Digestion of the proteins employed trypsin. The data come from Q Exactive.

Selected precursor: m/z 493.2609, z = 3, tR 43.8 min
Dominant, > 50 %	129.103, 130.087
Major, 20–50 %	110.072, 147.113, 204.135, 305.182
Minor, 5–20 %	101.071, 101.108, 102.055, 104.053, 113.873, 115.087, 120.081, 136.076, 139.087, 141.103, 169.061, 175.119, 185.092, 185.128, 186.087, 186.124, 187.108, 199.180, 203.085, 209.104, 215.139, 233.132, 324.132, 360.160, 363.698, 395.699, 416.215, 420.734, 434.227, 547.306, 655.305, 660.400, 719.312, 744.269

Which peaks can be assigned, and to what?
y1 147.113 | y2 204.135 | y3 305.182 | y4 434.227 | y5 547.306 | y6 660.400 | b6 719.312 | b6(2+) 360.160 | y1-H2O 129.103 | y1-NH3 130.087 | y2-H2O 186.124 | y2-NH3 187.108 | y4-H2O 416.215 | y4-NH3(2+) 209.104 | immonium K 101.108 | immonium E 102.055 | immonium M 104.053

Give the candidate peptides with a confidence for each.
RM(ox)DKGDVIIETGK, 99%